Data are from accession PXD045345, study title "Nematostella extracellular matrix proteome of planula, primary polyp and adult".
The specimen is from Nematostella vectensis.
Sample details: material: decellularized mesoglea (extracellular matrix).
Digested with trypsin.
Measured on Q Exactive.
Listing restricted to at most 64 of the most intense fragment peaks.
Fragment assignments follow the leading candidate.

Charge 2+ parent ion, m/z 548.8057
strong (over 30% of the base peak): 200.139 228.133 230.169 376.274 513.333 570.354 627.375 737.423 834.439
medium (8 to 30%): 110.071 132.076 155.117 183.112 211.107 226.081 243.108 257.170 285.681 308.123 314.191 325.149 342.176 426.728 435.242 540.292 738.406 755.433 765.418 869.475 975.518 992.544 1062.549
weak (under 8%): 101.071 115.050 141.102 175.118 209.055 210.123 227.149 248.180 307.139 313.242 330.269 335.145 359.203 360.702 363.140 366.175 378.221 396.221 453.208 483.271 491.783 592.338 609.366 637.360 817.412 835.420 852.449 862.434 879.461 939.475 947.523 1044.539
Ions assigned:
| m/z | ion |
|---|---|
| 376.27 | y1 +K[TMT6plex] |
| 513.33 | y2 +H |
| 570.35 | y3 +G |
| 627.38 | y4 +G |
| 314.19 | y4²⁺ |
| 755.43 | y5 +Q |
| 378.22 | y5²⁺ |
| 869.48 | y6 +N |
| 435.24 | y6²⁺ |
| 491.78 | y7²⁺ +L |
| 228.13 | b2 +NL |
| 342.18 | b3 +N |
| 609.37 | y4-H2O |
| 738.41 | y5-NH3 |
| 852.45 | y6-NH3 |
| 426.73 | y6-NH3²⁺ |
| 483.27 | y7-NH3²⁺ |
| 210.12 | b2-H2O |
| 211.11 | b2-NH3 |
| 325.15 | b3-NH3 |
| 453.21 | b4-NH3 |
| 200.14 | a2 |
| 540.29 | precursor-NH3²⁺ |
| 115.05 | internal GG |
| 243.11 | internal NQ |
| 101.07 | immonium Q |
| 110.07 | immonium H |
| 230.17 | intact tag |
Peptide: NLNQGGHK[TMT6plex]
Assignment confidence: 0.99
Elemental formula: C43[13C]4H78N15[15N]O14; Error: -1.8 ppm; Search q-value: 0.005; Protein: Voltage-dependent anion-selective channel protein 2 (NEMVEDRAFT_v1g194326, A7SWS9); Protein positions: 268-275; Organism: Nematostella vectensis